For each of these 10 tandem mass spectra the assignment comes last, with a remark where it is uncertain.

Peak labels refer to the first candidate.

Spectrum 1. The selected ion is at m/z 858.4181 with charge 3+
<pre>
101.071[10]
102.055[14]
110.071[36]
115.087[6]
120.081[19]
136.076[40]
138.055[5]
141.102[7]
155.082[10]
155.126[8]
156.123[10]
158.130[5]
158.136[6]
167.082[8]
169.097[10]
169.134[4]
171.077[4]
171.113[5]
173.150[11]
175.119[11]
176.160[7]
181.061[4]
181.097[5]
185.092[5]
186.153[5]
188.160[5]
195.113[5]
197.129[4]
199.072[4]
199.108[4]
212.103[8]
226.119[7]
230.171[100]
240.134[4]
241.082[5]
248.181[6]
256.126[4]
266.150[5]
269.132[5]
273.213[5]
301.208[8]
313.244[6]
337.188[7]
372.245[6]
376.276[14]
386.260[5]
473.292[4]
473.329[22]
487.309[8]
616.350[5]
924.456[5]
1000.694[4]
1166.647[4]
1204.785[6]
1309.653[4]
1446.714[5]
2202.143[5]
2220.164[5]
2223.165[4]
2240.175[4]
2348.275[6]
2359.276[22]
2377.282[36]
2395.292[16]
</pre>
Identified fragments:
* 376.276 = y1+
* 473.329 = y2+
* 1000.694 = y5+
* 1204.785 = y7+
* 301.208 = b1+
* 372.245 = b2+
* 473.292 = b3+
* 273.213 = a1+
* 102.055 = imm E
* 120.081 = imm F
* 230.171 = whole tag
Peptide matches:
1. [TMT6plex]-AATC[Carbamidomethyl]EGS[Phospho]ESS[Phospho]GFGK[TMT6plex]LPK[TMT6plex] (0.35)
2. [TMT6plex]-AATC[Carbamidomethyl]EGS[Phospho]ES[Phospho]SGFGK[TMT6plex]LPK[TMT6plex] (0.35)
3. [TMT6plex]-AATC[Carbamidomethyl]EGSES[Phospho]S[Phospho]GFGK[TMT6plex]LPK[TMT6plex] (0.15)
These differ only in where the modification sits.

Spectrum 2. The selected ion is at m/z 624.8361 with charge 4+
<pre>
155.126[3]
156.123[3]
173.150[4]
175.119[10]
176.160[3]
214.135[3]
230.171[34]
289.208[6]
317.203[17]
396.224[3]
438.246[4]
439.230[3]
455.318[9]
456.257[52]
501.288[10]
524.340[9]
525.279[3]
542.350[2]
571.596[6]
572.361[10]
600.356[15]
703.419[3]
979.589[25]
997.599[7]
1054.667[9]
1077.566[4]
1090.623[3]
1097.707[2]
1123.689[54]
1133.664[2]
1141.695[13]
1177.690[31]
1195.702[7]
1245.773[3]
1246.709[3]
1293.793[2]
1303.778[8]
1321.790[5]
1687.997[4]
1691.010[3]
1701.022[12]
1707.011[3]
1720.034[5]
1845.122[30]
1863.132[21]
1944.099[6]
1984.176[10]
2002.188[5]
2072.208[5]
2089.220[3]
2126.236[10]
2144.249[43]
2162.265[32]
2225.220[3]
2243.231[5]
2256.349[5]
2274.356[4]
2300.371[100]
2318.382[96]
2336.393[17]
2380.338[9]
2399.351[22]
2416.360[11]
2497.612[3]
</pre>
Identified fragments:
* 175.119 = y1+
* 456.257 = y4+
* 1077.566 = y7+
* 317.203 = b1+
* 501.288 = b3+
* 600.356 = b4+
* 1054.667 = b6+
* 438.246 = y4-H2O+
* 439.230 = y4-NH3+
* 525.279 = y5-H3PO4+
* 979.589 = y7-H3PO4+
* 1177.690 = y9-H3PO4+
* 1123.689 = b7-H3PO4+
* 1321.790 = b9-H3PO4+
* 289.208 = a1+
* 572.361 = a4+
* 230.171 = whole tag
Peptide matches:
1. [TMT6plex]-SPSVPK[TMT6plex]S[Phospho]PTPK[TMT6plex]S[Phospho]PPSR (0.85)
2. [TMT6plex]-SPSVPK[TMT6plex]SPT[Phospho]PK[TMT6plex]S[Phospho]PPSR (0.15)
These differ only in where the modification sits.

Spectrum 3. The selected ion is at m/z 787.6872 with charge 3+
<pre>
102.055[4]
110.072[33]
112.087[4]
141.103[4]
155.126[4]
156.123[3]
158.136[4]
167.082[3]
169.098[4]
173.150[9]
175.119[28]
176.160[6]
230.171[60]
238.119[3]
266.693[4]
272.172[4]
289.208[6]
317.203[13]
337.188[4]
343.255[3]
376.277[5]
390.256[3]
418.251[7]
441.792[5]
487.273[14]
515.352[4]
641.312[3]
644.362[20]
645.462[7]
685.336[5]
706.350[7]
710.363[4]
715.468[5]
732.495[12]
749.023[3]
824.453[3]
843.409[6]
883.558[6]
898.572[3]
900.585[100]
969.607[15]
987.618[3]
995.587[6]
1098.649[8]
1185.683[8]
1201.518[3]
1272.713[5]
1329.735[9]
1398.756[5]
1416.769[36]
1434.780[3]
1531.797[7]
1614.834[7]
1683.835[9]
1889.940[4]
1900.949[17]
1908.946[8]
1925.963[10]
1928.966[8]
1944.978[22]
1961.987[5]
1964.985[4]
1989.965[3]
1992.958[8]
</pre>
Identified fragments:
* 175.119 = y1+
* 266.693 = y2++
* 645.462 = y3+
* 732.495 = y4+
* 900.585 = y6+
* 317.203 = b1+
* 418.251 = b2+
* 515.352 = y2-NH3+
* 715.468 = y4-NH3+
* 883.558 = y6-NH3+
* 441.792 = y6-H2O++
* 969.607 = y7-H3PO4+
* 1098.649 = y8-H3PO4+
* 1185.683 = y9-H3PO4+
* 1272.713 = y10-H3PO4+
* 1329.735 = y11-H3PO4+
* 1416.769 = y12-H3PO4+
* 1531.797 = y13-H3PO4+
* 487.273 = b3-H3PO4+
* 289.208 = a1+
* 390.256 = a2+
* 141.103 = internal PA-CO
* 169.098 = internal PA
* 102.055 = imm E
* 112.087 = imm R-NH3
* 230.171 = whole tag
Peptide matches:
1. [TMT6plex]-STS[Phospho]M[Oxidation]DSGSSES[Phospho]PASLK[TMT6plex]R (0.80)
2. [TMT6plex]-STS[Phospho]M[Oxidation]DSGSS[Phospho]ESPASLK[TMT6plex]R (0.15)
These differ only in where the modification sits.

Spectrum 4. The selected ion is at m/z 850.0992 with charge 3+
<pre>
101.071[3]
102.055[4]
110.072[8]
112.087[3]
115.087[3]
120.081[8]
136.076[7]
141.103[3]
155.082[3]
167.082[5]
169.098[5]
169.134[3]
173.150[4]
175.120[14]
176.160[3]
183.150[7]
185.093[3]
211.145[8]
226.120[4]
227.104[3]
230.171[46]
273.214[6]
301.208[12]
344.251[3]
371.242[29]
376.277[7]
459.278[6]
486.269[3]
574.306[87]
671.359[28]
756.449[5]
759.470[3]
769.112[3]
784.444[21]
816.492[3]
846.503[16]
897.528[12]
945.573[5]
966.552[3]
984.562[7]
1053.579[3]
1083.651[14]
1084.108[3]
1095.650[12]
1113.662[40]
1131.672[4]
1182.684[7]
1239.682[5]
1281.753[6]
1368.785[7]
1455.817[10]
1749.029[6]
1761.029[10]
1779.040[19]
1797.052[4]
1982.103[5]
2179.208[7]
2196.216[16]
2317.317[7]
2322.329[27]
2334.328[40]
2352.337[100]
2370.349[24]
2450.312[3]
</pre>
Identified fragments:
* 175.120 = y1+
* 301.208 = b1+
* 459.278 = b3+
* 574.306 = b4+
* 671.359 = b5+
* 784.444 = b6+
* 897.528 = b7+
* 984.562 = b8+
* 759.470 = y5-H3PO4+
* 846.503 = y6-H3PO4+
* 945.573 = y7-H3PO4+
* 1113.662 = y9-H3PO4+
* 966.552 = b8-H2O+
* 1053.579 = b9-H2O+
* 1239.682 = b11-H3PO4+
* 273.214 = a1+
* 344.251 = a2+
* 756.449 = a6+
* 112.087 = imm R-NH3
* 230.171 = whole tag
Peptide matches:
1. [TMT6plex]-AASDPLLSSVS[Phospho]PAVSK[TMT6plex]ASS[Phospho]R (0.50)
2. [TMT6plex]-AASDPLLSSVS[Phospho]PAVSK[TMT6plex]AS[Phospho]SR (0.30)
3. [TMT6plex]-AASDPLLSS[Phospho]VSPAVSK[TMT6plex]ASS[Phospho]R (0.05)
4. [TMT6plex]-AASDPLLSSVS[Phospho]PAVS[Phospho]K[TMT6plex]ASSR (0.05)
These differ only in where the modification sits.

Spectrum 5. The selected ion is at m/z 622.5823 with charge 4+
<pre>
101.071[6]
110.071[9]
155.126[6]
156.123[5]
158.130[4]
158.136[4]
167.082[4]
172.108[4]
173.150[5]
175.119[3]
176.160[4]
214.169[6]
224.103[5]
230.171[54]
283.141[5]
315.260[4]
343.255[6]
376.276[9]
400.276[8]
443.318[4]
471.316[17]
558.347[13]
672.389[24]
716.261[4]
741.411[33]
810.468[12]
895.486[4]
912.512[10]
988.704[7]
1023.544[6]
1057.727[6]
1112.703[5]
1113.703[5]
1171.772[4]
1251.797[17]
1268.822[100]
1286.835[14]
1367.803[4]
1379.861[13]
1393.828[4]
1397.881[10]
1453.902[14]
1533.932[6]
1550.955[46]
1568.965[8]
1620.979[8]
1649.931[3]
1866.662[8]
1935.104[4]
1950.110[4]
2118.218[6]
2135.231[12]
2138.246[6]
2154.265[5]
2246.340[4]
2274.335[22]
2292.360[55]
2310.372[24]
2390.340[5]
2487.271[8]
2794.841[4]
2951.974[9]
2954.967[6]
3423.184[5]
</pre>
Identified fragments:
* 376.276 = y1+
* 988.704 = y4+
* 343.255 = b1+
* 400.276 = b2+
* 471.316 = b3+
* 558.347 = b4+
* 672.389 = b5+
* 1057.727 = y5-H3PO4+
* 1171.772 = y6-H3PO4+
* 1268.822 = y7-H3PO4+
* 1453.902 = y9-H3PO4+
* 1550.955 = y10-H3PO4+
* 741.411 = b6-H3PO4+
* 895.486 = b8-H3PO4+
* 1023.544 = b9-H3PO4+
* 315.260 = a1+
* 443.318 = a3+
* 283.141 = internal PGQ
* 101.071 = imm Q
* 230.171 = whole tag
Peptide matches:
1. [TMT6plex]-LGASNS[Phospho]PGQPNS[Phospho]VK[TMT6plex]RK[TMT6plex] (0.99)

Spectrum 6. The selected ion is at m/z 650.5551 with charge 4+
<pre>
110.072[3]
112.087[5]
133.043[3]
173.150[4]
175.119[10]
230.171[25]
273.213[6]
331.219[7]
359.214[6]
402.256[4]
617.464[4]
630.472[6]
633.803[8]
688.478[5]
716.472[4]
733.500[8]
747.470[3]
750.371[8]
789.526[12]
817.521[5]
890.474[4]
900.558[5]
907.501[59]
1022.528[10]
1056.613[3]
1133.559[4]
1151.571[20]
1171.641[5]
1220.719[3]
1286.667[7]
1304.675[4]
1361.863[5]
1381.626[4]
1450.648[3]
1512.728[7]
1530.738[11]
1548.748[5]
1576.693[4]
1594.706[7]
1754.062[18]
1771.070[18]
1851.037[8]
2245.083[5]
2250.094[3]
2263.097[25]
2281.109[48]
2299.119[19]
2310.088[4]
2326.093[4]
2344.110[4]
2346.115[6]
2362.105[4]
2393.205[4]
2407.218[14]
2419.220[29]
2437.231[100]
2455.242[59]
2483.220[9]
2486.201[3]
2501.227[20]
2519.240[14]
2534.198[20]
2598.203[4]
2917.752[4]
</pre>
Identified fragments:
* 175.119 = y1+
* 747.470 = y5+
* 907.501 = y6+
* 1022.528 = y7+
* 1151.571 = y8+
* 633.803 = y9++
* 1381.626 = y10+
* 359.214 = b1+
* 716.472 = b2+
* 817.521 = b3+
* 890.474 = y6-NH3+
* 1133.559 = y8-H2O+
* 1450.648 = y11-H3PO4+
* 900.558 = b4-CH4SO+
* 331.219 = a1+
* 688.478 = a2+
* 789.526 = a3+
* 112.087 = imm R-NH3
* 133.043 = imm C(cam)
* 230.171 = whole tag
Peptide matches:
1. [TMT6plex]-EK[TMT6plex]TM[Oxidation]SS[Phospho]DDEDC[Carbamidomethyl]SAK[TMT6plex]GR (0.60)
2. [TMT6plex]-EK[TMT6plex]TM[Oxidation]S[Phospho]SDDEDC[Carbamidomethyl]SAK[TMT6plex]GR (0.35)
These differ only in where the modification sits.

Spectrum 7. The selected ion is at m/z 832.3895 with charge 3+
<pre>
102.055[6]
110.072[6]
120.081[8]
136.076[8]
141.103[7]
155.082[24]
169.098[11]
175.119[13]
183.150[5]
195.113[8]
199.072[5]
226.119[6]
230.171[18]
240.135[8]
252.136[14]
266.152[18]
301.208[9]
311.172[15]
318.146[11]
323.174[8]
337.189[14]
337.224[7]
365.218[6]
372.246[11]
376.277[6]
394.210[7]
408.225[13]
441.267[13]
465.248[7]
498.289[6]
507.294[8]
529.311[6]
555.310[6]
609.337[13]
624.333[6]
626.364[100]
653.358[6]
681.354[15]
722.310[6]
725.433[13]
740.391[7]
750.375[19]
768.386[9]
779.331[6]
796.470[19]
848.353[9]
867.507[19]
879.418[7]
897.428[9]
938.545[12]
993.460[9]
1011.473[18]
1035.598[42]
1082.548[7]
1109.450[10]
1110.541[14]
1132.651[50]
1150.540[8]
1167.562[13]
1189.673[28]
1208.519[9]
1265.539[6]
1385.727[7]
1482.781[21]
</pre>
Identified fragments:
* 175.119 = y1+
* 529.311 = y5+
* 626.364 = y6+
* 725.433 = y7+
* 796.470 = y8+
* 867.507 = y9+
* 938.545 = y10+
* 1035.598 = y11+
* 1132.651 = y12+
* 1189.673 = y13+
* 301.208 = b1+
* 372.246 = b2+
* 609.337 = y6-NH3+
* 441.267 = b3-H3PO4+
* 498.289 = b4-H3PO4+
* 555.310 = b5-H3PO4+
* 722.310 = b6-H3PO4+
* 779.331 = b7-H3PO4+
* 1109.450 = b10-H3PO4+
* 1208.519 = b11-H3PO4+
* 1265.539 = b12-H3PO4+
* 141.103 = internal PA-CO
* 155.082 = internal GP
* 169.098 = internal PA
* 195.113 = internal PP
* 240.135 = internal PAA
* 252.136 = internal GPP
* 266.152 = internal PPA
* 311.172 = internal PAAA
* 323.174 = internal GPPA
* 337.189 = internal PPAA
* 365.218 = internal PGPL
* 408.225 = internal PPAAA
* 507.294 = internal PPAAAV
* 102.055 = imm E
* 230.171 = whole tag
Peptide matches:
1. [TMT6plex]-AAS[Phospho]GGS[Phospho]GSENVGPPAAAVPGPLSR (0.90)
2. [TMT6plex]-AAS[Phospho]GGSGS[Phospho]ENVGPPAAAVPGPLSR (0.10)
These differ only in where the modification sits.

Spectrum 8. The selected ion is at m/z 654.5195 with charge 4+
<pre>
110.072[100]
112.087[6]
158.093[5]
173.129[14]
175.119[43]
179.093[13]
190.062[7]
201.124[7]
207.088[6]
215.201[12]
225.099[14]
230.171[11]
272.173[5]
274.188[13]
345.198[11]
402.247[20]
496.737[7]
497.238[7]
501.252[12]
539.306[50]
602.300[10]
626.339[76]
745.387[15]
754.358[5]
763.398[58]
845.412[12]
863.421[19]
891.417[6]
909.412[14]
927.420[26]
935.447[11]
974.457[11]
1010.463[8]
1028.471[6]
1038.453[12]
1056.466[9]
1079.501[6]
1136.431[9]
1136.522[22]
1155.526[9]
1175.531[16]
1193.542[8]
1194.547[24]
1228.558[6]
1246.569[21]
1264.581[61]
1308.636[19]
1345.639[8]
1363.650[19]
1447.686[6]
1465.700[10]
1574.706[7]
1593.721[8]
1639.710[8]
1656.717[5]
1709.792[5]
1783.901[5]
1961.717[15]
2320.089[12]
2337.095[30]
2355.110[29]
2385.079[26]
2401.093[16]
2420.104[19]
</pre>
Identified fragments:
* 175.119 = y1+
* 274.188 = y2+
* 402.247 = y3+
* 539.306 = y4+
* 626.339 = y5+
* 763.398 = y6+
* 935.447 = y8+
* 1079.501 = y10+
* 1136.522 = y11+
* 1193.542 = y12+
* 1264.581 = y13+
* 1363.650 = y14+
* 345.198 = b1+
* 158.093 = y1-NH3+
* 745.387 = y6-H2O+
* 1175.531 = y12-H2O+
* 1246.569 = y13-H2O+
* 1345.639 = y14-H2O+
* 909.412 = y18-H3PO4++
* 501.252 = b3-H3PO4+
* 602.300 = b4-H3PO4+
* 173.129 = internal TV-CO
* 201.124 = internal TV
* 207.088 = internal HS-H2O
* 225.099 = internal HS
* 110.072 = imm H
* 112.087 = imm R-NH3
* 230.171 = whole tag
Peptide matches:
1. [TMT6plex]-DSS[Phospho]TM[Oxidation]S[Phospho]HTVAGGGSGDHSHQVR (0.30)
2. [TMT6plex]-DS[Phospho]STM[Oxidation]S[Phospho]HTVAGGGSGDHSHQVR (0.30)
3. [TMT6plex]-DSST[Phospho]M[Oxidation]S[Phospho]HTVAGGGSGDHSHQVR (0.15)
4. [TMT6plex]-DSS[Phospho]TM[Oxidation]SHT[Phospho]VAGGGSGDHSHQVR (0.05)
These differ only in where the modification sits.

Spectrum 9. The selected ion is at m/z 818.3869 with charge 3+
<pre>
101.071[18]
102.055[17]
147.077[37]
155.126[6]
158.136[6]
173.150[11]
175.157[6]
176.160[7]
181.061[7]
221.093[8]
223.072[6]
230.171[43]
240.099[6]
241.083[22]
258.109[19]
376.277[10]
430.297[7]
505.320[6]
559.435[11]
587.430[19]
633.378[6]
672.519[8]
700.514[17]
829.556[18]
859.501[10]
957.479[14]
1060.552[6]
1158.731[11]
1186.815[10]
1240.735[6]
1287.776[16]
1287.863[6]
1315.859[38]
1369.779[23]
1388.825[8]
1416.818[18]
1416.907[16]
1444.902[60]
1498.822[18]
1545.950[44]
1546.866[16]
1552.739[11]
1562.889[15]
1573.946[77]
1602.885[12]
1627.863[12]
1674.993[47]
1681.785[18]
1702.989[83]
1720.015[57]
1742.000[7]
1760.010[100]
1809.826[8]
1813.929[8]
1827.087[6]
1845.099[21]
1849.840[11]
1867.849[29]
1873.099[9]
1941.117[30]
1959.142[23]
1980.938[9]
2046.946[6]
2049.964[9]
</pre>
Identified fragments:
* 376.277 = y1+
* 505.320 = y2+
* 633.378 = y3+
* 1060.552 = y7+
* 101.071 = imm Q
* 102.055 = imm E
* 230.171 = whole tag
Peptide matches:
1. [TMT6plex]-RFS[Phospho]EGVLQS[Phospho]PSQDQEK[TMT6plex] (0.50)
2. [TMT6plex]-RFSEGVLQS[Phospho]PS[Phospho]QDQEK[TMT6plex] (0.40)
These differ only in where the modification sits.

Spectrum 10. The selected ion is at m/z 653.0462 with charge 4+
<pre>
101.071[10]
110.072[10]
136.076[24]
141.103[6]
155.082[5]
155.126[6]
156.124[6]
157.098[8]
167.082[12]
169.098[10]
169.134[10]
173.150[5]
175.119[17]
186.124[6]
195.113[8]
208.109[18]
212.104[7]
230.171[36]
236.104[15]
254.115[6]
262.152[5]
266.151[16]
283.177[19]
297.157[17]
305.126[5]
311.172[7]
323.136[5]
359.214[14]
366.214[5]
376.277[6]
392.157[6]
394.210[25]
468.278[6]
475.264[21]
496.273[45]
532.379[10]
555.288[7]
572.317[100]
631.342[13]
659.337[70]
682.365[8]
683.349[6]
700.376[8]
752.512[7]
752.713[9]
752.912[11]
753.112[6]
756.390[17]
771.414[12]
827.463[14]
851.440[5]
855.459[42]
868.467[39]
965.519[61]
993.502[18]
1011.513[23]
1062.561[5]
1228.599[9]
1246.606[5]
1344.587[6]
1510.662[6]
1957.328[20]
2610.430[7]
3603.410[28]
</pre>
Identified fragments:
* 175.119 = y1+
* 262.152 = y2+
* 475.264 = y5+
* 572.317 = y6+
* 700.376 = y7+
* 771.414 = y8+
* 868.467 = y9+
* 965.519 = y10+
* 359.214 = b1+
* 496.273 = b2+
* 659.337 = b3+
* 756.390 = b4+
* 855.459 = b5+
* 555.288 = y6-NH3+
* 682.365 = y7-H2O+
* 683.349 = y7-NH3+
* 851.440 = y9-NH3+
* 1011.513 = b7-H3PO4+
* 468.278 = a2+
* 631.342 = a3+
* 827.463 = a5+
* 141.103 = internal PA-CO
* 155.082 = internal PG
* 157.098 = internal GV
* 169.098 = internal PA
* 195.113 = internal PP
* 212.104 = internal PGG
* 266.151 = internal PPA
* 297.157 = internal PAQ
* 311.172 = internal PGGV
* 394.210 = internal PPAQ
* 101.071 = imm Q
* 110.072 = imm H
* 136.076 = imm Y
* 230.171 = whole tag
Peptide matches:
1. [TMT6plex]-EHYPVSS[Phospho]PSS[Phospho]PSPPAQPGGVSR (0.25)
2. [TMT6plex]-EHYPVSSPSS[Phospho]PS[Phospho]PPAQPGGVSR (0.20)
3. [TMT6plex]-EHYPVSS[Phospho]PSSPS[Phospho]PPAQPGGVSR (0.20)
4. [TMT6plex]-EHYPVSS[Phospho]PS[Phospho]SPSPPAQPGGVSR (0.10)
These differ only in where the modification sits.

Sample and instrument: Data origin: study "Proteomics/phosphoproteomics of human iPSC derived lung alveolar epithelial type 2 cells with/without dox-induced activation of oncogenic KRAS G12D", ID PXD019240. Taxonomy: Homo sapiens. The protease used was trypsin. Spectra were acquired on Q Exactive HF-X. Charge deconvolution was applied to those fragments whose charge was readable.